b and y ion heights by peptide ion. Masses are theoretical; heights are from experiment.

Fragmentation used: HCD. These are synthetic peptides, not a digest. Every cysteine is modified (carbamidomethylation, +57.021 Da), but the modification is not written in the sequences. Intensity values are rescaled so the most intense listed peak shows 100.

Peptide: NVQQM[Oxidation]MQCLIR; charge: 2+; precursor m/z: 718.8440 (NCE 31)
175.119	91	y1
214.119	52	b2
288.203	61	y2
342.177	29	b3
401.287	28	y3
470.236	11	b4
484.230	7	y7++
548.259	6	y8++
561.318	77	y4
612.288	20	y9++
617.271	21	b5
689.376	62	y5
820.417	100	y6
967.452	66	y7
1095.511	83	y8
1223.569	51	y9

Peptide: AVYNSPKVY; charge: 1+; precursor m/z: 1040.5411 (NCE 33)
171.113	7	b2
281.150	6	y2
334.176	13	b3
409.245	17	y3
448.219	7	b4
506.297	100	y4
535.251	27	b5
593.329	21	y5
632.304	4	b6
707.372	11	y6
760.399	13	b7
859.467	58	b8
870.436	16	y7

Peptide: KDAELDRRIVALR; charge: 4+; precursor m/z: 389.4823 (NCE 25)
175.119	1	y1
244.129	1	b2
288.203	1	y2
295.203	21	y7+++
315.166	1	b3
328.846	1	b8+++
333.545	1	y8+++
359.240	3	y3
364.250	1	y6++
371.240	9	y9+++
414.254	1	y10+++
437.933	20	y11+++
442.301	3	y7++
444.209	1	b4
458.309	1	y4
460.937	1	b12+++
476.276	100	y12+++
571.393	1	y5
672.320	1	b6

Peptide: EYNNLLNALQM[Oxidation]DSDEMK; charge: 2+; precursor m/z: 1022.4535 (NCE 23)
147.113	20	y1
278.153	10	y2
522.223	8	y4
609.255	8	y5
634.283	38	b5
724.282	19	y6
861.410	8	b7
871.317	31	y7
876.401	25	y15++
932.447	37	b8
999.376	66	y8
1045.531	12	b9
1112.460	44	y9
1183.497	44	y10
1297.540	100	y11
1410.624	52	y12

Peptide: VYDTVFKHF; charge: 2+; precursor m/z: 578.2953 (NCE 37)
166.086	16	y1
263.139	17	b2
303.145	100	y2
378.166	9	b3
431.240	20	y3
479.214	7	b4
528.761	6	y8++
578.309	40	y4
677.377	11	y5
778.425	11	y6
893.452	21	y7
1056.515	7	y8

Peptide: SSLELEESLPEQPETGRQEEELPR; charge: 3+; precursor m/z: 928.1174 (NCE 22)
175.071	1	b2
175.119	1	y1
272.172	1	y2
288.155	3	b3
385.256	1	y3
417.198	13	b4
514.298	1	y4
530.282	8	b5
557.286	1	y9++
607.810	1	y10++
643.341	1	y5
659.325	6	b6
672.331	1	y11++
720.857	11	y12++
772.384	1	y6
784.887	3	y13++
788.367	5	b7
849.408	2	y14++
875.399	5	b8
897.935	100	y15++
900.442	1	y7
954.477	17	y16++
988.483	4	b9
997.993	21	y17++
1062.514	19	y18++
1127.035	20	y19++
1183.577	12	y20++
1248.098	4	y21++
1304.617	1	b23++
1304.641	1	y22++
1342.637	1	b12
1343.655	1	y11

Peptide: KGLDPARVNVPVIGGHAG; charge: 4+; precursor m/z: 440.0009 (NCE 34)
147.076	1	y2
186.124	2	b2
199.593	1	y5++
256.135	7	y6++
284.135	17	y3
299.208	3	b3
317.851	1	b9+++
341.157	7	y4
354.195	6	y8++
369.716	3	b7++
398.178	44	y5
414.235	18	b4
416.239	1	y13+++
416.247	1	b12+++
419.251	4	b8++
460.751	1	y10++
476.272	90	b9++
486.932	1	y15+++
511.262	45	y6
525.806	100	b10++
543.634	1	y17+++
561.321	2	b17+++
574.333	16	b11++
582.325	1	b6
588.336	1	y12++
623.867	10	b12++
707.383	2	y8
729.894	1	y15++
837.494	1	b8
951.537	4	b9
1050.605	2	b10

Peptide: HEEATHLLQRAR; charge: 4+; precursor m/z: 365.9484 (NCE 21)
175.119	5	y1
265.662	2	y4++
267.109	10	b2
298.519	33	y7+++
322.204	29	y5++
332.202	5	y8+++
353.151	22	b6++
355.881	12	y9+++
378.746	100	y6++
396.151	11	b3
398.895	4	y10+++
405.879	1	b10+++
409.693	5	b7++
429.558	1	b11+++
441.909	7	y11+++
447.275	50	y7++
467.188	17	b4
497.799	10	y8++
533.317	9	y9++
568.236	15	b5
597.839	1	y10++
705.295	2	b6

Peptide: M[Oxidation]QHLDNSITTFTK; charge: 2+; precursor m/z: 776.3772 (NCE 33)
147.113	44	y1
248.160	84	y2
276.101	21	b2
395.229	44	y3
413.160	58	b3
421.677	13	b7++
478.219	4	b8++
496.277	42	y4
526.244	21	b4
528.743	13	b9++
597.324	45	y5
638.830	100	y11++
641.271	16	b5
702.859	2	y12++
703.324	4	b12++
710.408	8	y6
755.314	13	b6
797.440	11	y7
842.346	35	b7
911.483	21	y8
955.430	17	b8
1026.510	64	y9
1056.478	7	b9
1139.594	53	y10
1157.526	8	b10
1276.653	36	y11
1304.594	3	b11
1405.642	2	b12

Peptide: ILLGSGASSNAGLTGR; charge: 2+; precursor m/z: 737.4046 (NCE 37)
175.119	10	y1
227.175	100	b2
232.140	11	y2
333.188	18	y3
340.259	3	b3
397.281	3	b4
446.272	6	y4
467.241	1	y10++
495.752	1	y11++
503.294	28	y5
539.268	1	y12++
567.779	1	y13++
574.331	20	y6
688.374	18	y7
775.406	30	y8
862.438	61	y9
933.475	21	y10
990.496	47	y11
1077.528	31	y12
1134.550	90	y13
1247.634	46	y14
1360.718	3	y15

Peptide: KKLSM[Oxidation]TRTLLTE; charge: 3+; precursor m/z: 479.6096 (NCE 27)
129.102	10	b2++
148.060	54	y1
249.108	36	y2
257.197	2	b2
302.678	1	b5++
362.192	1	y3
370.281	1	b3
431.252	1	b7++
481.776	2	b8++
538.318	29	b9++
594.860	100	b10++
645.384	50	b11++